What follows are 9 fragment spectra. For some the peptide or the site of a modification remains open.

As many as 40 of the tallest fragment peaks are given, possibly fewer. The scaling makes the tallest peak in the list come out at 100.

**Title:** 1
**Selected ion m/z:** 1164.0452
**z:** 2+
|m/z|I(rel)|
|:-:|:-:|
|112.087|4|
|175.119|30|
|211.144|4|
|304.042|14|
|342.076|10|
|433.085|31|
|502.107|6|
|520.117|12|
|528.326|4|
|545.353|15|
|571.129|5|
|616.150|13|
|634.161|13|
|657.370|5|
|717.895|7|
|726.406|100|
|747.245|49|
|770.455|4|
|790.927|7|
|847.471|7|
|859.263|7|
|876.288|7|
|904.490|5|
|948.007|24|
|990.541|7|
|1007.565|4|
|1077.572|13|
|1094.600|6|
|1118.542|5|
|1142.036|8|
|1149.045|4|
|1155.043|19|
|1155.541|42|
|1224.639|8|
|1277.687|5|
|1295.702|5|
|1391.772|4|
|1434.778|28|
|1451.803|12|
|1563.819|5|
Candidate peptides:
1) C[+39.9949]C[+57.0215]ESNLEPLFSGYIETLRR [90%]
Precursor mass error: +1.6 ppm | Matched intensity: 92% | Species: Homo sapiens
Fragment annotation:
mz,ion
175.119,y1
545.353,y4
1007.565,y8
1094.600,y9
1451.803,y12
726.406,y12^2
790.927,y13^2
847.471,y14^2
904.490,y15^2
948.007,y16^2
304.042,b2
433.085,b3
520.117,b4
634.161,b5
747.245,b6
876.288,b7
528.326,y4-17
657.370,y5-17
770.455,y6-17
990.541,y8-17
1077.572,y9-17
1224.639,y10-17
1434.778,y12-17
717.895,y12-17^2
1563.819,y13-17
502.107,b4-18
616.150,b5-18
859.263,b7-17
1155.043,p-18^2
1155.541,p-17^2
211.144,internal PL
112.087,imm R-17

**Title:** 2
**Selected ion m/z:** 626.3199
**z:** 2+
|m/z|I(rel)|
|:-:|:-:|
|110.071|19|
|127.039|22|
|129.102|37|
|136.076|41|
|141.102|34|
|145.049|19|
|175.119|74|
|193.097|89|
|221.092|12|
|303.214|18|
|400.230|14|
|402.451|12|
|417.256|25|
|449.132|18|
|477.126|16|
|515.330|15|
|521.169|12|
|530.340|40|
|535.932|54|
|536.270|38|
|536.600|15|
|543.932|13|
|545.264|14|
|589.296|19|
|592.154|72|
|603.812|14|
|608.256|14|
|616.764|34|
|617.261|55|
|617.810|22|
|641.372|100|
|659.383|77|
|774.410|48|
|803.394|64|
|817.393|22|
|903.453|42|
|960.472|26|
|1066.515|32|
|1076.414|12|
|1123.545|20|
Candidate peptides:
1) [+57.0215]-KYEDEINKR [40%]
2) K[+57.0215]YEDEINKR [25%]
3) KYE[+57.0215]DEINKR [10%]
Localization is not certain.
Fragment annotation under the best match:
mz,ion
175.119,y1
303.214,y2
417.256,y3
530.340,y4
659.383,y5
774.410,y6
903.453,y7
1066.515,y8
400.230,y3-17
641.372,y5-18
617.810,p-17^2
136.076,imm Y

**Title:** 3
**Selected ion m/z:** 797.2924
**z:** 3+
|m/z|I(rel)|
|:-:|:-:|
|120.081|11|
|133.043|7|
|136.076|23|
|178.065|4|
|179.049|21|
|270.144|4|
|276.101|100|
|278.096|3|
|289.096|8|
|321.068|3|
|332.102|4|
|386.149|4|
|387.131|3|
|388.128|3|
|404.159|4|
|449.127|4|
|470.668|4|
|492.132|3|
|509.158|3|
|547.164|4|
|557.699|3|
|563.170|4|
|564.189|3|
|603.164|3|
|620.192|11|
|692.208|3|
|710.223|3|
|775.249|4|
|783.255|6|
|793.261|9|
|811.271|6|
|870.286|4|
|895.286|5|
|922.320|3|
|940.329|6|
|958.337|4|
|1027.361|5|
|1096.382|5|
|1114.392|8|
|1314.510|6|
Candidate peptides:
1) TGSC[+57.0215]C[+57.0215]GSTFSSLSYGGGC[+57.0215]C[+57.0215]QPC[+57.0215] [90%]
Molecular formula: C92H140N28O37S5 | Precursor mass error: +0.7 ppm | Matched intensity: 80%
Fragment annotation:
mz,ion
179.049,y1
276.101,y2
404.159,y3
564.189,y4
895.286,y8
710.223,b7
811.271,b8
958.337,b9
386.149,y3-18
387.131,y3-17
547.164,y4-17
388.128,b4-18
692.208,b7-18
793.261,b8-18
940.329,b9-18
1027.361,b10-18
1114.392,b11-18
1314.510,b13-18
289.096,internal C[+57.0215]Q
321.068,internal C[+57.0215]C[+57.0215]
332.102,internal GGGC[+57.0215]
449.127,internal C[+57.0215]C[+57.0215]Q
120.081,imm F
133.043,imm C(cam)
136.076,imm Y

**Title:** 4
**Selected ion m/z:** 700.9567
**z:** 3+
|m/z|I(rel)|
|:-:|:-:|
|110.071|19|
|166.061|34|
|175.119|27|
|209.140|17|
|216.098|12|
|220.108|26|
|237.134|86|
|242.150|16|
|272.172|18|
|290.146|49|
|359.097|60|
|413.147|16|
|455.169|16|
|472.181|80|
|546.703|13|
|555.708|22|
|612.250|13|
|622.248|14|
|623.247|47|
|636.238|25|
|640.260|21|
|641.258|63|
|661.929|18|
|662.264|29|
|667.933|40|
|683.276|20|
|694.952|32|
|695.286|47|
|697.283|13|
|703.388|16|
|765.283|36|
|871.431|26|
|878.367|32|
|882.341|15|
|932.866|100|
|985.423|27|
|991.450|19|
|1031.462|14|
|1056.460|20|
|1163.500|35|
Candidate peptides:
1) VHTEC[+57.0215]C[+71.0371]HGDLLEC[+57.0215]ADDR [70%]
Fragment annotation:
mz,ion
175.119,y1
290.146,y2
636.238,y5
765.283,y6
878.367,y7
991.450,y8
1163.500,y10
882.341,y14^2
932.866,y15^2
622.248,y15^3
667.933,y16^3
237.134,b2
555.708,b9^2
612.250,b10^2
546.703,b9-18^2
209.140,a2
694.952,p-18^3
695.286,p-17^3
110.071,imm H

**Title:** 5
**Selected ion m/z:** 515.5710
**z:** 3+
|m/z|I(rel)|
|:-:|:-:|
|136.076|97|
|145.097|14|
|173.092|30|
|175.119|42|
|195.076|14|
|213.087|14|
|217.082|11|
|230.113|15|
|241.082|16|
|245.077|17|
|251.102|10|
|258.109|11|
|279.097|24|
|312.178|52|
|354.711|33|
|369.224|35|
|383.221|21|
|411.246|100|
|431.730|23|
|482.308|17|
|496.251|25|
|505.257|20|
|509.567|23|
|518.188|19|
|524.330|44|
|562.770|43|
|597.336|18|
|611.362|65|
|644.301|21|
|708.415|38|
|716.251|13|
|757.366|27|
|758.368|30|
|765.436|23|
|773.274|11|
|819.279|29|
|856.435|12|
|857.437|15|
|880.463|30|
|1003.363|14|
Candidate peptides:
1) QEYDES[+27.9949]GPSIVHR [90%]
Molecular formula: C65H97N19O25 | Precursor mass error: +0.6 ppm | Matched intensity: 78%
Fragment annotation:
mz,ion
175.119,y1
312.178,y2
411.246,y3
524.330,y4
611.362,y5
708.415,y6
354.711,y6^2
765.436,y7
383.221,y7^2
880.463,y8
505.257,y9^2
562.770,y10^2
644.301,y11^2
258.109,b2
431.730,y8-18^2
496.251,y9-18^2
241.082,b2-17
518.188,b4-18
819.279,b7-18
1003.363,b9-18
230.113,a2
509.567,p-18^3
217.082,internal DE-28
245.077,internal DE
251.102,internal YD-28
279.097,internal YD
136.076,imm Y

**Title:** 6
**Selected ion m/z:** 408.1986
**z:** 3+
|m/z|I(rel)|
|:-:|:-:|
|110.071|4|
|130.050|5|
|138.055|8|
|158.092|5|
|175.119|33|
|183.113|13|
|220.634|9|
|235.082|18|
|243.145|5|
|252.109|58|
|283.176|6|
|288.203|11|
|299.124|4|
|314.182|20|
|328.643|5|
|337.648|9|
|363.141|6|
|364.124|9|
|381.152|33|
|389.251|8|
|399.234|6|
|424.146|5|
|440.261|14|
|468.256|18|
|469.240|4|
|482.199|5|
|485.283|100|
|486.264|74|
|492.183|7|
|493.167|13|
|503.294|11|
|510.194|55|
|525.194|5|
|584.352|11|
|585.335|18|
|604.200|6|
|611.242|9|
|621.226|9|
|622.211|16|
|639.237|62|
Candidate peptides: no peptide assigned

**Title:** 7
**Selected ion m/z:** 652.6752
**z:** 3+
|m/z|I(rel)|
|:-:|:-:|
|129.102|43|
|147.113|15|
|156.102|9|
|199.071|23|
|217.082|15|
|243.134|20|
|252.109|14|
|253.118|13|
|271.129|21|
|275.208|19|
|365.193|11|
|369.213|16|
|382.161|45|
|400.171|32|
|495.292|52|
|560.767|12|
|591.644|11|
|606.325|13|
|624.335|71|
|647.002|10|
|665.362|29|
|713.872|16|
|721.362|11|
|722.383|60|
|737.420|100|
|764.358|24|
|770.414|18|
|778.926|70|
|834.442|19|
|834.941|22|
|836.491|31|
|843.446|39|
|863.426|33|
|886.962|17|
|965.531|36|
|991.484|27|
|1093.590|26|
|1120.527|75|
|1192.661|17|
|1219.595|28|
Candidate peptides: no reliable match

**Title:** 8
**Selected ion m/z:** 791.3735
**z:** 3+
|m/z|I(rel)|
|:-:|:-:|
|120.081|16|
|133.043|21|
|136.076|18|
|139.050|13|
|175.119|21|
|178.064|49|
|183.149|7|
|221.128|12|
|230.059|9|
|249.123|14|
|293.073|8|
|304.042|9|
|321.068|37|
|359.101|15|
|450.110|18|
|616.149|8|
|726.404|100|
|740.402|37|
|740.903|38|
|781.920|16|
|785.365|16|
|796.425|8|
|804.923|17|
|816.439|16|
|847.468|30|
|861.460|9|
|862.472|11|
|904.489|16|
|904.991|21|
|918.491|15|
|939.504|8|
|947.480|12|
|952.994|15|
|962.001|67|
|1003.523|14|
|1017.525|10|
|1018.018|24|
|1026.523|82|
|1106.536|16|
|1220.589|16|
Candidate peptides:
1) C[+57.0215]C[+57.0215]ESNLEPLFN[+0.9840]GYIETLRR [70%]
Fragment annotation:
mz,ion
175.119,y1
740.402,y12^2
804.923,y13^2
861.460,y14^2
918.491,y15^2
962.001,y16^2
1026.523,y17^2
1106.536,y18^2
321.068,b2
450.110,b3
952.994,y16-18^2
1017.525,y17-18^2
1018.018,y17-17^2
133.043,a1
293.073,a2
785.365,p-18^3
120.081,imm F
136.076,imm Y
740.903,y12^2 13C

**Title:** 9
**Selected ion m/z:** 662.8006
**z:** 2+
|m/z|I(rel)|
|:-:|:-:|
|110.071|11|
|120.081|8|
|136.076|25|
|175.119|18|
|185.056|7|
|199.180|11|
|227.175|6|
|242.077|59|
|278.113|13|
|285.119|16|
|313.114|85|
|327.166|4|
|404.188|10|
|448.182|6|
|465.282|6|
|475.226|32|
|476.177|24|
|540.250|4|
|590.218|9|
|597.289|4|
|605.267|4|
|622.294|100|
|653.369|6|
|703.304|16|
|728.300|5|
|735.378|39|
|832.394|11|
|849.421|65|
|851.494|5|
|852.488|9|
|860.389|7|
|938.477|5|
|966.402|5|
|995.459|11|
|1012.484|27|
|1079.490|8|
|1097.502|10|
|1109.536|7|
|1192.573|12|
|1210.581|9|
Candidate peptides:
1) SN[-17.0265]GAYNIFANDR [75%]
Fragment annotation:
mz,ion
175.119,y1
404.188,y3
475.226,y4
622.294,y5
735.378,y6
849.421,y7
1012.484,y8
185.056,b2
242.077,b3
313.114,b4
476.177,b5
590.218,b6
703.304,b7
605.267,y5-17
832.394,y7-17
995.459,y8-17
285.119,a4
448.182,a5
278.113,internal YN
120.081,imm F
136.076,imm Y

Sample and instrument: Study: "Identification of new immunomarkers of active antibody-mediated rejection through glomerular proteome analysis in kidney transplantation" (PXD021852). Sample species: Homo sapiens. Peptides were generated by digestion with trypsin. MS used: Orbitrap Fusion Lumos.